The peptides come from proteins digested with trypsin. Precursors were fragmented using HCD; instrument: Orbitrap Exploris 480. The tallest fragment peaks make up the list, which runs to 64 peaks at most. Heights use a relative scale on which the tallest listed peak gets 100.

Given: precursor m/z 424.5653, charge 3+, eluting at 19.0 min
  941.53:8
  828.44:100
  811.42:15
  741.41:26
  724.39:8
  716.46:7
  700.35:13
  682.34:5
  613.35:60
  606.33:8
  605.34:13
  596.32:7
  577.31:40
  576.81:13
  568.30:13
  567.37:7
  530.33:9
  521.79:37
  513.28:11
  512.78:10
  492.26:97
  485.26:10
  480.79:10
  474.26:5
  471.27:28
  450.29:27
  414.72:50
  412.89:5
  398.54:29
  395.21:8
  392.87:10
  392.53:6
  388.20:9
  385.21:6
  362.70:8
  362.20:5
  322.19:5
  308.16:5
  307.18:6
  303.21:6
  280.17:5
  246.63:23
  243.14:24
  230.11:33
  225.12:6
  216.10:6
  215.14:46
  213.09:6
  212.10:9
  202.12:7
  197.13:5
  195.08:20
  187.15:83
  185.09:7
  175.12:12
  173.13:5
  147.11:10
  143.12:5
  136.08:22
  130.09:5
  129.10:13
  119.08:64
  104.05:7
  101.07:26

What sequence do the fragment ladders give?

Precursor neutral mass is 1270.674 Da (m/z 424.5653, charge state 3+).

y ladder, read from the C-terminal end, beginning with water plus a proton (19.018):
y1 147.11: +128.09 = K
y2 303.21: +156.10 = R
y3 450.29: +147.08 = F
y4 613.35: +163.06 = Y
y5 741.41: +128.06 = Q
y6 828.44: +87.03 = S
y7 941.53: +113.09 = L/I
The gap from the last y ion to the whole peptide (MH+) is 330.15, which corresponds to a gap, left open

Together the steps give [330.15 Da]LSQYFRK, with each open stretch written as its mass. L is written for L/I.

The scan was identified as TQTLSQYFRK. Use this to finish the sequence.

330.15 Da is TQT, whose residues add up to 330.154.
Peptide mass: 1270.667 Da (calculated).

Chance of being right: 99%
Fragment annotation:
- y6, 828.44
- internal TL-CO, 187.15
- y4, 613.35
- y6++, 414.72
- internal TL, 215.14
- y9-NH3++, 577.31
- y8++, 521.79
- b2, 230.11
- y7++, 471.27
- y3, 450.29
- imm Q, 101.07
- y5, 741.41
- imm Y, 136.08
- y6-NH3, 811.42
- y1-H2O, 129.10
- y9-H2O++, 576.81
- y8-NH3++, 513.28
- y8-H2O++, 512.78
- y1, 147.11
- b2-H2O, 212.10
- y5-NH3++, 362.70
- y5-NH3, 724.39
- y7, 941.53
- a2, 202.12
- y4-NH3, 596.32
- internal SQ, 216.10
- b2-NH3, 213.09
- y2, 303.21
- y4++, 307.18
- internal TL-H2O, 197.13
- y1-NH3, 130.09